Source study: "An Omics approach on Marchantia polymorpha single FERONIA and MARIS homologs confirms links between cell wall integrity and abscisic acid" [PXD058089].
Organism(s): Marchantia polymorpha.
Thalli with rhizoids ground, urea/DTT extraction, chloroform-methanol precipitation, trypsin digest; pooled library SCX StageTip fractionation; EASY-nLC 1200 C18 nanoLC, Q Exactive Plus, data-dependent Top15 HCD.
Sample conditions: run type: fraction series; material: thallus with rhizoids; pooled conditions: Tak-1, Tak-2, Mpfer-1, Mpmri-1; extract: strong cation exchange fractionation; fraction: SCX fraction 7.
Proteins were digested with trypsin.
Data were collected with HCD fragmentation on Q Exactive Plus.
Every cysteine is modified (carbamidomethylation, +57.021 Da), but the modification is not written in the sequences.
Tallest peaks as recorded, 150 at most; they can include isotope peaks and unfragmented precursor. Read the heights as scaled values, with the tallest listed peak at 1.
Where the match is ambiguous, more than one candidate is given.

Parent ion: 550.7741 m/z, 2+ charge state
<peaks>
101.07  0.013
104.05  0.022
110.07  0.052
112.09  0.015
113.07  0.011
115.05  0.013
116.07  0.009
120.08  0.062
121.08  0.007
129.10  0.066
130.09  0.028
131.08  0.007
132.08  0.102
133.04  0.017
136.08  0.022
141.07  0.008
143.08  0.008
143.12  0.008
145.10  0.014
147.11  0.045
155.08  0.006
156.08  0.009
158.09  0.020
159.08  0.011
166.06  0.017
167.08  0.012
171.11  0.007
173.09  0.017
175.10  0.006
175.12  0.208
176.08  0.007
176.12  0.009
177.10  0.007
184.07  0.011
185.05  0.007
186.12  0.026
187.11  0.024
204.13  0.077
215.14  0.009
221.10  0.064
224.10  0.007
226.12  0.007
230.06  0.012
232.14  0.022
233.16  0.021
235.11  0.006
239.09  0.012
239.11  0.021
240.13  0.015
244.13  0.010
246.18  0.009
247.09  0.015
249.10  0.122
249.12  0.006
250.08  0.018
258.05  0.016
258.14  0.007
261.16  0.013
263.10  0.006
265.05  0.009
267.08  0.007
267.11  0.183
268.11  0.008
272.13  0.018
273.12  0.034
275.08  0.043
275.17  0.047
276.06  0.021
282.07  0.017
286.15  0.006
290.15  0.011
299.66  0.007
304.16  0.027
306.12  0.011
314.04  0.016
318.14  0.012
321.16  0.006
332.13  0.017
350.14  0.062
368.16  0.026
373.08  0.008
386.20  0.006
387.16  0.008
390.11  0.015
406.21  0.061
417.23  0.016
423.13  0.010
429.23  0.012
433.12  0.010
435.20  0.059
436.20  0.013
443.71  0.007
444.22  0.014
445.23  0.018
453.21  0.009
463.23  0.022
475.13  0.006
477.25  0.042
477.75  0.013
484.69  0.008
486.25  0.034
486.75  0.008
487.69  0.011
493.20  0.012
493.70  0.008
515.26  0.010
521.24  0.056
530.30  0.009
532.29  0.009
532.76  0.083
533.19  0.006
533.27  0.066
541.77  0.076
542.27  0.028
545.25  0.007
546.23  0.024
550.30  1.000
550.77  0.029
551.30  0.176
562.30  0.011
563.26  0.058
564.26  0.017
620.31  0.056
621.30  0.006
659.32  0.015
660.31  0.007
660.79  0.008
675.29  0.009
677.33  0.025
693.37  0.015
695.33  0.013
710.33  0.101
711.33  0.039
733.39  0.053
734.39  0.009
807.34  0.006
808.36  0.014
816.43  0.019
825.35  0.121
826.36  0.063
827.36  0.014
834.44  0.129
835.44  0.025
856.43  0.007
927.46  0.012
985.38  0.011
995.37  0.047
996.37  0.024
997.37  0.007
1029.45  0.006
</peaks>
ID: EHTLVN(+0.98)MAGK
Chance of being right: 99%
PTMs: deamidation on N6
Molecular formula: C46H77N13O16S
Precursor mass error: +0.4 ppm
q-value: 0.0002
Protein: carbonic anhydrase (AXG93_1865s1160, A0A176WG83)
Neutral mass: 1099.534 Da
Assignments: [(147.11, "y1"), (204.13, "y2"), (275.17, "y3"), (406.21, "y4"), (521.24, "y5"), (620.31, "y6"), (733.39, "y7"), (834.44, "y8"), (486.25, "y9^2"), (267.11, "b2"), (368.16, "b3"), (695.33, "b6"), (129.10, "y1-18"), (130.09, "y1-17"), (186.12, "y2-18"), (187.11, "y2-17"), (258.14, "y3-17"), (816.43, "y8-18"), (477.25, "y9-18^2"), (249.10, "b2-18"), (350.14, "b3-18"), (463.23, "b4-18"), (562.30, "b5-18"), (677.33, "b6-18"), (808.36, "b7-18"), (239.11, "a2"), (541.77, "precursor-18^2"), (550.77, "precursor^2"), (215.14, "int. TL"), (429.23, "int. TLVN(+0.98)"), (104.05, "imm. M"), (110.07, "imm. H"), (268.11, "b2 isotope"), (477.75, "y9-18^2 isotope"), (486.75, "y9^2 isotope"), (542.27, "precursor-18^2 isotope"), (734.39, "y7 isotope"), (835.44, "y8 isotope")]